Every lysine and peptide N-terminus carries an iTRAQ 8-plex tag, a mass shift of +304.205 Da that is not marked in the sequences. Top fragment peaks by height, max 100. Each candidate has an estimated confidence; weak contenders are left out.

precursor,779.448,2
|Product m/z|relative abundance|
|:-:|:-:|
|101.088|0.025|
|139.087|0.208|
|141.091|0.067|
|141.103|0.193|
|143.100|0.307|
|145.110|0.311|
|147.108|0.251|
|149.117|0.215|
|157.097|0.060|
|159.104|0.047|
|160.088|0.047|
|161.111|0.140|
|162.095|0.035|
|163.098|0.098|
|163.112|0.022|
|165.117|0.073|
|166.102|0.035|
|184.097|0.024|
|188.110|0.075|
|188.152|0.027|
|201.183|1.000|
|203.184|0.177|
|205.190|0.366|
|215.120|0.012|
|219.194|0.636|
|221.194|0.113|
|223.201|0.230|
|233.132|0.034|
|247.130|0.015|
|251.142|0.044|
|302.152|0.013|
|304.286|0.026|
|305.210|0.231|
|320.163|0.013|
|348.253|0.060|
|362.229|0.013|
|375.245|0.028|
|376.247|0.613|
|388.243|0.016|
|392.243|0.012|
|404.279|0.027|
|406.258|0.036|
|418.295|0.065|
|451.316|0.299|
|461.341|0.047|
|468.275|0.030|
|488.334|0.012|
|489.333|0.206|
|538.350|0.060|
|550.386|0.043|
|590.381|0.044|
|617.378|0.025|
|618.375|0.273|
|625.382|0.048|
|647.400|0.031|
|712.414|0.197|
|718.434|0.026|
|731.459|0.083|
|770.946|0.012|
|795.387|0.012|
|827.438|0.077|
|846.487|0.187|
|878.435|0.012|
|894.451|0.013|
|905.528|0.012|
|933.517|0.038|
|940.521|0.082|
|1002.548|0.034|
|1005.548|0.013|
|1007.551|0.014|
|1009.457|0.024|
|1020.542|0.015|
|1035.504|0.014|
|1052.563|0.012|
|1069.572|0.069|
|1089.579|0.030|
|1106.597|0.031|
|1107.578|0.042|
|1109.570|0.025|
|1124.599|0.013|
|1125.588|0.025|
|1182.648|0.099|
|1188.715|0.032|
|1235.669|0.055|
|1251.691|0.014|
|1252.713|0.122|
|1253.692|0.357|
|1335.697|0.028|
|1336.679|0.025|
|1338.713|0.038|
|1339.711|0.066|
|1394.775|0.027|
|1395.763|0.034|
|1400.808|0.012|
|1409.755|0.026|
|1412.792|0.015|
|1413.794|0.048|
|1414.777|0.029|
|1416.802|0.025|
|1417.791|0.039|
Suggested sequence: ALELDSSSK
Confidence: 99%
Close rivals: -
Modifications: only the fixed ones
Calculated monoisotopic mass: 1556.8871 Da
Intensity explained: 30%
Bonds covered: 8 of 8
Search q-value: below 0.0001
From protein: Stress-induced-phosphoprotein 1 (A0A3Q1GF25)
Location: 453-461
Taxon: Acanthochromis polyacanthus
Precursor neutral mass: 1556.881 Da
Identified fragments:
376.25 b1
451.32 y1
618.38 b3
305.21 tag ion
489.33 b2
712.41 y4
846.49 b5
1182.65 y8
731.46 b4
940.52 y6
827.44 y5
1069.57 y7
538.35 y2
348.25 a1
625.38 y3
461.34 a2
590.38 a3
1107.58 b8
933.52 b6
1002.55 b7-H2O
1089.58 b8-H2O
1020.54 b7
905.53 a6

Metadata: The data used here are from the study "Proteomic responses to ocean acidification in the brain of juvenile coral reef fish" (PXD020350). Sample organism: Acanthochromis polyacanthus. Sample conditions: material: whole brain; time: juvenile, 5 weeks old; extract: protein, tryptic peptides, SCX fractionated; mixed channels: control and elevated CO2 (short-term, long-term, inter-generational) for sensitive and tolerant parental phenotypes. Proteins were digested with trypsin. Measurements were performed with Q Exactive HF as the instrument.